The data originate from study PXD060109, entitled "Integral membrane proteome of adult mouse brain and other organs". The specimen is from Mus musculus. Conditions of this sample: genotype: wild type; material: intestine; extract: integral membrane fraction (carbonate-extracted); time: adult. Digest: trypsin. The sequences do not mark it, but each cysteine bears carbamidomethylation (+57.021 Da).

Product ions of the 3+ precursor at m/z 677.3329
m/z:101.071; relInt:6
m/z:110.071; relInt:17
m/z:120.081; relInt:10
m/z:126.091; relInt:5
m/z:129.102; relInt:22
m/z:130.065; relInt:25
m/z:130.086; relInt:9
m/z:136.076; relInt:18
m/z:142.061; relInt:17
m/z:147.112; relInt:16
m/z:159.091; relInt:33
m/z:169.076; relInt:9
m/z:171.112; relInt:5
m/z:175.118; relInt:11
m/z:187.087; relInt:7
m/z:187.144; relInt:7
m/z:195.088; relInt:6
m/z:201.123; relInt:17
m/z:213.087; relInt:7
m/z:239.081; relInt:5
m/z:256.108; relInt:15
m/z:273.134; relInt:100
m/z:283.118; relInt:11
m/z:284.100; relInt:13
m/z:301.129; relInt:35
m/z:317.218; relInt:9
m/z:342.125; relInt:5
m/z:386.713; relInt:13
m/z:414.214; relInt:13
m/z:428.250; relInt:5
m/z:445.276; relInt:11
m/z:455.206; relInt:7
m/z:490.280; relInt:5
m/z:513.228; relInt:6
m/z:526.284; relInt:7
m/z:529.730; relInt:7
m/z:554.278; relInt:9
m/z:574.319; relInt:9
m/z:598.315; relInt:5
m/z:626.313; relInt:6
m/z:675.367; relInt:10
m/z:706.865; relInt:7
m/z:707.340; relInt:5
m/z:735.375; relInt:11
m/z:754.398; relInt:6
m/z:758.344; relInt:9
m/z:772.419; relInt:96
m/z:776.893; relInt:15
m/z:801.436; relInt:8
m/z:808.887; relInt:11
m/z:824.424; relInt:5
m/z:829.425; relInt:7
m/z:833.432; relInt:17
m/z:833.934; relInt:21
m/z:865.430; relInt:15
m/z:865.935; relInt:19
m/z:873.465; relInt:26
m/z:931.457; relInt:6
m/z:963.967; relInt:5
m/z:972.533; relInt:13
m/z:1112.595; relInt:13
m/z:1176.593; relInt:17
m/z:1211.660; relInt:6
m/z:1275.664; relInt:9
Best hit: NWLM[Oxidation]GHVGM[Oxidation]VTPTEQGLK
How sure: almost certain
Explained intensity: 76%; Bond coverage: 14 of 17; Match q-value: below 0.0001; From protein: Leukotriene-B4 omega-hydroxylase 3 (Cyp4f14, Q9EP75); Residues: 58-75; Organism: Mus musculus; Precursor neutral mass: 2028.977 Da; Residues the ladder does not order: N1-W2, G8-M9, G16-L17
Matched peaks:
101.071 → imm(Q)
110.071 → imm(H)
129.102 → y1-H2O
130.086 → y1-NH3
147.112 → y1
159.091 → imm(W)
171.112 → internal GL
195.088 → internal GH
201.123 → internal VT
273.134 → a2
283.118 → b2-H2O
284.100 → b2-NH3
301.129 → b2
317.218 → y3
342.125 → internal M[Oxidation]GH
386.713 → y7^2+
414.214 → b3
428.250 → y4-NH3
445.276 → y4
455.206 → internal LM[Oxidation]GH
513.228 → internal PTEQG
529.730 → b9^2+
574.319 → y5
626.313 → internal PTEQGL
675.367 → y6
706.865 → y13^2+
735.375 → y14^2+
772.419 → y7
776.893 → y15-CH4SO^2+
808.887 → y15^2+
833.432 → y16-CH4SO^2+
833.934 → y16-CH4SO^2+ isotope
865.430 → y16^2+
865.935 → y16^2+ isotope
873.465 → y8
972.533 → y9
1112.595 → y11-CH4SO
1176.593 → y11
1211.660 → y12-CH4SO
1275.664 → y12